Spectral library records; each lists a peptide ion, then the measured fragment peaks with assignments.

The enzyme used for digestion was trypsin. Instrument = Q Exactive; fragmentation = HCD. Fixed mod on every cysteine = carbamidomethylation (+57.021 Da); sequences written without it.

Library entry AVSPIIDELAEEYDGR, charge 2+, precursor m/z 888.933
{129.102, 232}
{130.065, 63}
{130.086, 78}
{136.076, 262} <Y immonium>
{143.118, 385} <a2+>
{147.113, 144}
{157.097, 160} <SP-CO internal>
{158.092, 68} <y1-NH3+>
{159.092, 155}
{171.113, 418} <b2+>
{175.119, 186} <y1+>
{183.113, 58}
{183.149, 807} <PI-CO internal>
{185.092, 296} <SP internal>
{185.165, 52}
{186.087, 73}
{187.108, 49} <VS internal>
{187.144, 46}
{197.128, 51}
{199.180, 113} <II-CO internal>
{201.123, 94} <ID-CO internal>
{204.134, 69}
{211.144, 708} <PI internal>
{212.103, 44}
{213.087, 47}
{215.139, 79} <EL-CO internal>
{221.129, 44}
{227.175, 100} <II internal>
{228.134, 114}
{229.118, 90} <ID internal>
{232.140, 741} <y2+>
{237.123, 61}
{240.134, 74} <b3-H2O+>
{243.134, 43} <EL internal>
{245.077, 50} <DE internal>
{249.123, 44}
{258.145, 212} <b3+>
{265.118, 68}
{270.181, 97}
{273.134, 56}
{280.166, 141} <SPI-H2O internal>
{294.145, 48}
{298.176, 441} <SPI internal>
{301.130, 91}
{311.172, 54}
{312.156, 73}
{316.150, 67}
{324.228, 175} <PII internal>
{325.187, 104}
{329.181, 80}
{337.187, 47} <b4-H2O+>
{342.202, 47} <IID internal>
{347.167, 80} <y3+>
{355.197, 72} <b4+>
{358.161, 104} <IDE internal>
{369.213, 61}
{383.266, 56}
{411.260, 106} <SPII internal>
{439.255, 181} <PIID internal>
{440.287, 65} <a5+>
{448.220, 45}
{468.282, 90} <b5+>
{498.340, 79}
{510.231, 174} <y4+>
{526.288, 69}
{540.257, 81}
{558.269, 73}
{568.299, 119} <PIIDE internal>
{639.274, 227} <y5+>
{655.330, 48}
{666.832, 102}
{681.383, 50} <PIIDEL internal>
{760.367, 119} <y13++>
{760.868, 131} <y13++ iso1>
{767.394, 49}
{768.316, 296} <y6+>
{790.346, 45}
{808.355, 46}
{839.353, 658} <y7+>
{870.482, 164}
{880.481, 48}
{952.436, 378} <y8+>
{976.523, 76}
{1009.568, 401}
{1011.592, 44}
{1045.553, 52}
{1063.467, 79} <y9-H2O+>
{1081.480, 362} <y9+>
{1156.638, 131}
{1179.495, 44}
{1196.507, 999} <y10+>
{1281.603, 58}
{1285.685, 80}
{1291.581, 47} <y11-H2O+>
{1309.591, 893} <y11+>
{1422.673, 150} <y12+>
{1423.679, 152} <y12+ iso1>
{1519.728, 272} <y13+>
{1606.759, 131} <y14+>
{1677.849, 47}
Confidence: 90%

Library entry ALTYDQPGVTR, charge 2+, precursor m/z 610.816
{85.822, 30}
{86.097, 828} <L/I immonium>
{87.056, 24}
{88.040, 15} <D immonium>
{91.926, 44}
{101.071, 91} <Q immonium>
{102.055, 39}
{110.071, 169}
{112.087, 15} <R-NH3 immonium>
{116.070, 15}
{120.081, 69}
{129.066, 31}
{129.102, 424} <GV-CO internal>
{130.086, 97}
{136.075, 348} <Y immonium>
{142.122, 15}
{143.118, 46}
{147.112, 119}
{155.081, 49} <PG internal>
{157.097, 39} <GV internal>
{157.133, 999} <a2+>
{158.092, 43} <y1-NH3+>
{166.061, 15}
{169.133, 27}
{171.112, 34}
{175.118, 210} <y1+>
{185.128, 594} <b2+>
{185.164, 56}
{186.123, 32}
{187.107, 32}
{187.144, 147} <LT-CO internal>
{197.128, 40} <LT-H2O internal>
{201.087, 42}
{201.123, 43} <VT internal>
{204.134, 31}
{207.113, 30}
{209.103, 26}
{213.159, 47}
{215.138, 87} <LT internal>
{216.133, 21}
{219.113, 38}
{226.118, 26} <QP internal>
{226.154, 25}
{237.123, 509} <TY-CO internal>
{239.095, 28}
{240.170, 35}
{241.154, 49}
{243.133, 16}
{244.092, 49} <DQ internal>
{244.165, 46}
{247.107, 40} <TY-H2O internal>
{249.159, 34}
{251.150, 28}
{254.150, 39} <PGV internal>
{259.139, 27} <y2-NH3+>
{265.118, 146} <TY internal>
{268.165, 168} <b3-H2O+>
{272.124, 26}
{276.166, 129} <y2+>
{279.097, 47} <YD internal>
{285.009, 39}
{286.175, 171} <b3+>
{299.060, 26}
{314.170, 15}
{320.181, 36} <y6-H2O++>
{337.186, 26}
{341.145, 15} <DQP internal>
{341.217, 38}
{355.069, 143}
{362.133, 33} <TYD-H2O internal>
{380.144, 99} <TYD internal>
{397.171, 34}
{403.233, 68}
{407.155, 34} <YDQ internal>
{432.256, 64} <y4+>
{508.202, 25} <TYDQ internal>
{512.281, 66} <y5-NH3+>
{529.308, 884} <y5+>
{546.256, 30} <b5-H2O+>
{561.774, 26}
{578.817, 16}
{592.804, 26}
{601.318, 38}
{601.810, 45} <prec-H2O++>
{613.337, 24}
{632.302, 16}
{639.355, 43} <y6-H2O+>
{640.338, 92} <y6-NH3+>
{657.366, 424} <y6+>
{739.275, 40}
{755.366, 34} <y7-NH3+>
{772.392, 555} <y7+>
{777.378, 28}
{844.514, 14}
{875.467, 40}
{892.487, 48}
{935.456, 318} <y8+>
{1018.490, 30} <y9-H2O+>
{1036.503, 383} <y9+>
{1038.416, 27}
Confidence: 99%

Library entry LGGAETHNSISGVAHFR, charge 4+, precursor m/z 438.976
{129.066, 85} <GA internal>
{129.102, 162}
{130.086, 48}
{136.076, 301}
{141.066, 111}
{143.118, 128} <a2+>
{147.113, 69}
{157.133, 43}
{171.113, 231} <b2+>
{173.128, 118} <SI-CO internal>
{175.119, 300} <y1+>
{181.108, 48} <AH-CO internal>
{186.087, 121} <GGA internal>
{187.144, 97}
{195.088, 45}
{199.180, 384}
{201.087, 70} <AE internal>
{201.123, 50} <SI internal>
{202.082, 56} <NS internal>
{207.113, 166}
{209.103, 130} <AH internal>
{212.103, 59}
{215.138, 63}
{227.175, 71}
{228.134, 80} <b3+>
{230.127, 238} <y3++>
{239.114, 181} <TH internal>
{244.129, 53} <SGV internal>
{248.114, 67}
{251.102, 65}
{252.109, 107} <HN internal>
{265.645, 235} <y4++>
{266.125, 94}
{305.160, 60} <y2-NH3+>
{315.180, 54} <y5++>
{322.187, 295} <y2+>
{339.141, 53} <HNS internal>
{343.690, 141} <y6++>
{353.156, 43} <THN internal>
{379.681, 49}
{387.206, 255} <y7++>
{391.692, 71}
{401.286, 45}
{411.200, 77}
{411.690, 64}
{420.203, 168}
{435.264, 44}
{442.218, 74} <y3-NH3+>
{459.246, 440} <y3+>
{471.725, 253}
{480.730, 187}
{482.199, 62} <ETHN internal>
{483.790, 162}
{513.257, 50} <y4-NH3+>
{520.289, 50}
{527.242, 87}
{528.597, 44}
{530.283, 834} <y4+>
{534.303, 74}
{535.753, 83}
{536.256, 100}
{540.811, 44}
{544.286, 47} <y10++>
{544.759, 223}
{547.269, 49} <y16+++>
{547.604, 59} <y16+++ iso1>
{547.939, 67} <y16+++ iso2>
{551.219, 66}
{553.235, 57}
{592.298, 44}
{601.301, 97}
{604.305, 42} <y11-NH3++>
{607.320, 171}
{610.260, 44}
{612.815, 128} <y11++>
{629.351, 132} <y5+>
{640.270, 46}
{642.392, 50}
{650.361, 51}
{663.343, 98} <y12++>
{667.281, 84}
{686.372, 453} <y6+>
{697.285, 62}
{722.344, 121}
{728.358, 44}
{736.298, 103}
{754.311, 271}
{755.394, 44} <y7-H2O+>
{755.476, 45}
{756.376, 58} <y7-NH3+>
{773.404, 999} <y7+>
{823.395, 238}
{867.394, 70} <b9+>
{886.489, 53} <y8+>
{936.416, 57}
{954.424, 59}
{973.519, 92} <y9+>
{993.436, 66}
{1011.445, 88}
{1087.562, 143} <y10+>
Confidence: 99%

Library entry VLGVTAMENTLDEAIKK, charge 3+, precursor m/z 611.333
{127.087, 37}
{129.102, 412} <y1-H2O+>
{130.086, 79} <y1-NH3+>
{136.075, 66}
{143.118, 31} <LG-CO internal>
{145.097, 98} <TA-CO internal>
{147.112, 157} <y1+>
{155.081, 41} <TA-H2O internal>
{157.097, 105} <GV internal>
{157.133, 30} <AI-CO internal>
{169.133, 35}
{171.112, 46} <LG internal>
{173.092, 115} <TA internal>
{173.128, 23} <VT-CO internal>
{175.090, 45} <AM-CO internal>
{183.112, 42} <VT-H2O internal>
{185.128, 32} <AI internal>
{185.165, 999} <a2+>
{187.144, 30} <TL-CO internal>
{201.123, 53} <VT internal>
{203.084, 39} <AM internal>
{213.123, 32}
{213.159, 370} <b2+>
{215.138, 24} <TL internal>
{228.134, 36}
{229.093, 32}
{229.118, 31} <LD internal>
{233.095, 31} <ME-CO internal>
{240.134, 206} <GVT-H2O internal>
{242.186, 46} <a3+>
{243.133, 32}
{245.076, 30} <DE internal>
{246.181, 48}
{254.149, 32}
{257.197, 43} <y2-H2O+>
{258.144, 174} <GVT internal>
{259.111, 39}
{261.090, 61} <ME internal>
{266.113, 26}
{270.181, 275} <b3+>
{275.207, 216} <y2+>
{283.176, 41}
{301.187, 30}
{304.132, 45} <TAM internal>
{311.171, 216} <NTL-H2O internal>
{315.165, 25}
{316.113, 60} <DEA internal>
{329.181, 141} <NTL internal>
{337.186, 54}
{341.254, 80}
{353.218, 30}
{355.070, 35}
{375.134, 29} <MEN internal>
{384.223, 38}
{388.291, 59} <y3+>
{393.249, 35}
{422.202, 26}
{429.198, 46} <LDEA internal>
{432.226, 27}
{433.174, 33} <TAME internal>
{442.211, 30}
{442.266, 33} <EAIK internal>
{459.328, 99} <y4+>
{460.222, 31}
{504.241, 82}
{506.334, 25}
{574.803, 28}
{580.812, 28} <y10++>
{588.371, 143} <y5+>
{617.324, 45}
{635.376, 42}
{644.286, 31}
{646.331, 132} <y11++>
{681.849, 95} <y12++>
{688.360, 58}
{703.396, 149} <y6+>
{723.366, 44} <y13-H2O++>
{732.372, 131} <y13++>
{734.442, 43}
{778.410, 33}
{799.393, 25}
{801.416, 34} <b8+>
{806.877, 82}
{810.417, 112} <y15++>
{816.482, 118} <y7+>
{866.961, 33} <y16++>
{917.528, 135} <y8+>
{994.531, 26}
{1011.536, 25}
{1014.550, 57} <y9-NH3+>
{1031.572, 214} <y9+>
{1142.602, 67} <y10-H2O+>
{1143.598, 69} <y10-H2O+ iso1>
{1160.614, 265} <y10+>
{1273.641, 26} <y11-H2O+>
{1274.636, 38} <y11-NH3+>
{1291.655, 199} <y11+>
{1362.690, 99} <y12+>
{1463.735, 62} <y13+>
{1465.734, 25}
Confidence: 99%